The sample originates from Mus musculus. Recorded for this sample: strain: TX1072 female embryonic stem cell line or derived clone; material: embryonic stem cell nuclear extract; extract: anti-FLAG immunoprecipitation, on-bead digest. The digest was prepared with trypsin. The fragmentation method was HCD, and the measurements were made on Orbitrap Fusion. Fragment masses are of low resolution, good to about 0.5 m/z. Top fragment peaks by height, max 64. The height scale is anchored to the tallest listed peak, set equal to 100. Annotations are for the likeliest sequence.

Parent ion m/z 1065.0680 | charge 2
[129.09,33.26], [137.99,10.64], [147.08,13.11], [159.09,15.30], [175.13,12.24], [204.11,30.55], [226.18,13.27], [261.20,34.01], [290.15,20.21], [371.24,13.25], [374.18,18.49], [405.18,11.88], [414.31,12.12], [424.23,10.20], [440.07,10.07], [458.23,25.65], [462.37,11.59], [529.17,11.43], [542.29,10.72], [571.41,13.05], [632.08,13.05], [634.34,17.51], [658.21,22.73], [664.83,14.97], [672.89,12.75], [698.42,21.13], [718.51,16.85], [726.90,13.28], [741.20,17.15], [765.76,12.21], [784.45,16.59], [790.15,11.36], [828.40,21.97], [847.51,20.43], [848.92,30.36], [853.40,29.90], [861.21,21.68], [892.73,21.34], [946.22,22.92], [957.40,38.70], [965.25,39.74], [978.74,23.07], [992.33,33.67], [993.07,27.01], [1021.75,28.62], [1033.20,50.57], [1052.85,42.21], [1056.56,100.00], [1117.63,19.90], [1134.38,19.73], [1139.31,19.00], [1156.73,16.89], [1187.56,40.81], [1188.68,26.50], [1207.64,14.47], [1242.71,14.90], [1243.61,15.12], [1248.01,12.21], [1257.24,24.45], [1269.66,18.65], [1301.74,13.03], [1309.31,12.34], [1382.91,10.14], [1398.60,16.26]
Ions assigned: {"y1-H2O": 129.09, "y1": 147.08, "y2": 261.20, "y3": 374.18, "b4": 458.23, "b5": 571.41, "y5": 634.34, "b7": 828.40, "y16 2+": 965.25, "y17 2+": 1021.75, "y10": 1187.56, "y10 13C": 1188.68, "y11": 1301.74}
Potential peptides:
  SLKELQENPTKQVMELNK, probability 0.99
Calculated mass: 2128.1198 Da; Error: +0.8 ppm; Matched intensity: 24%; Organism: Mus musculus; Neutral mass: 2128.121 Da; Stretches of unproven order: K3-E4, Q6-E7, P9-V13, M14-E15